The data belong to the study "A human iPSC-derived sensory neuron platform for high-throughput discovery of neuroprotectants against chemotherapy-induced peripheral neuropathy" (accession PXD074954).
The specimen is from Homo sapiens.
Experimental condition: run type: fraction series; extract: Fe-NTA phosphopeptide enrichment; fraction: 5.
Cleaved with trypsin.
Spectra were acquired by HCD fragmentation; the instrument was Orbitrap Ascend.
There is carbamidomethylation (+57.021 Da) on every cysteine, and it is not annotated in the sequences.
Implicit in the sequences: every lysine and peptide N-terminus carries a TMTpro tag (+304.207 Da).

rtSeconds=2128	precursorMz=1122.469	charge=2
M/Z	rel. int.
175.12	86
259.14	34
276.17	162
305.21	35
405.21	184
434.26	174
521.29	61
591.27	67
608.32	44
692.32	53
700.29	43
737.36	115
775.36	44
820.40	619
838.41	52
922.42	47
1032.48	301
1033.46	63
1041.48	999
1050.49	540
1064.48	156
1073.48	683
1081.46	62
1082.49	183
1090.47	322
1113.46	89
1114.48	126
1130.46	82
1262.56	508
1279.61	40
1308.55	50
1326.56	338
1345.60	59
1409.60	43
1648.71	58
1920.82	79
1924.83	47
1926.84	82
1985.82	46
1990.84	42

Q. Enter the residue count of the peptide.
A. Peptide length = 16 residues.

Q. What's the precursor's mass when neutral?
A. 2242.923 Da, i.e. (m/z − 1.00728) × 2.

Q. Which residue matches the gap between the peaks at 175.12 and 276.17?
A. gap=101.05; residue=threonine (T); residue mass=101.05

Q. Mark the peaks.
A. 175.12: y1 +R, 276.17: y2 +T, 405.21: y3 +E, 591.27: y5 +AD, 692.32: y6 +T, 1114.48: y9 +QFM[Oxidation], 1326.56: y11 +PD, 434.26: b1 +E, 521.29: b2 +S, 608.32: b3 +S, 737.36: b4 +E, 1130.46: b7 +T[Phospho]PD, 259.14: y2-17, 775.36: y7-64, 922.42: y8-64, 1050.49: y9-64, 1262.56: y11-64, 1308.55: y11-18, 1409.60: y12-98, 820.40: b5-98, 1032.48: b7-98, 1073.48: parent-98(2+), 1090.47: parent-64(2+), 1113.46: parent-18(2+), 305.21: whole tag

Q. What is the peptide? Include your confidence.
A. ESSET[Phospho]PDQFM[Oxidation]TADETR - 0.99

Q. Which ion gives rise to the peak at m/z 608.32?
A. You are looking at b3 at m/z 608.32, which corresponds to the first 3 residues (ESS), charge 1+.

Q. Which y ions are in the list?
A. y1, y2, y3, y5, y6, y9 and y11.

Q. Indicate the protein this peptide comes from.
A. CD44 antigen (CD44, P16070), residues 716 to 731.

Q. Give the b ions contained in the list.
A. b1, b2, b3, b4 and b7.